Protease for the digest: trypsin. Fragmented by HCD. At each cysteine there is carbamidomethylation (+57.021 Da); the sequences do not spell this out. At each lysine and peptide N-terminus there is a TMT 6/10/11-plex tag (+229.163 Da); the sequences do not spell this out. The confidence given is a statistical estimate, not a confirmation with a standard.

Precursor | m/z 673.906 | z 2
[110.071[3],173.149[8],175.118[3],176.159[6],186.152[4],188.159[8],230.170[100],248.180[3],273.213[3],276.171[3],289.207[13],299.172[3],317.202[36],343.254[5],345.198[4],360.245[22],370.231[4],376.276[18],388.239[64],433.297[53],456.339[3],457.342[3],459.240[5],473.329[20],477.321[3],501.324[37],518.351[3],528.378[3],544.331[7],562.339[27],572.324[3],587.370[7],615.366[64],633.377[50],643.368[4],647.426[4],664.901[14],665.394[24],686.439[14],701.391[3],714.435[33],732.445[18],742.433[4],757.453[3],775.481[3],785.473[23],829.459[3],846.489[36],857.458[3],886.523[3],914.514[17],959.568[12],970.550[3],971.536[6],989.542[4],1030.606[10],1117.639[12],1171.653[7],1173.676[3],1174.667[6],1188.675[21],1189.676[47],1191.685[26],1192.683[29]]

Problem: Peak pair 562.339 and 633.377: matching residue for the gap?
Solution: It works out to 71.038, which fits alanine (A) (residue mass 71.037).

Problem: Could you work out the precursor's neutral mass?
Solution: By the relation M = (m/z − 1.00728) × 2, M is 1345.797 Da.

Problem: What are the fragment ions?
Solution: 230.170 = intact tag, 388.239 = b2, 615.366 = b4, 433.297 = y2, 633.377 = y4, 501.324 = b3, 317.202 = b1, 846.489 = y6, 714.435 = b5, 562.339 = y3, 665.394 = precursor-NH3^2, 785.473 = b6, 360.245 = a2, 473.329 = a3, 376.276 = y1, 732.445 = y5, 914.514 = b7, 686.439 = a5, 664.901 = precursor-H2O^2, 289.207 = a1, 959.568 = y7, 1030.606 = y8, 544.331 = y3-H2O, 587.370 = a4, 971.536 = b8, 370.231 = b2-H2O, 886.523 = a7, 299.172 = int. AIN, 829.459 = y6-NH3

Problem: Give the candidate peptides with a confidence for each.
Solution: SAINVAEGK [99%]

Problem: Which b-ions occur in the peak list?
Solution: b1, b2, b3, b4, b5, b6, b7 and b8.

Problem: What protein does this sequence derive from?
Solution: Stomatin-like protein 2, mitochondrial (STOML2, Q9UJZ1, Homo sapiens), residues 213 to 221 (not unique: other genes encoding it, 1).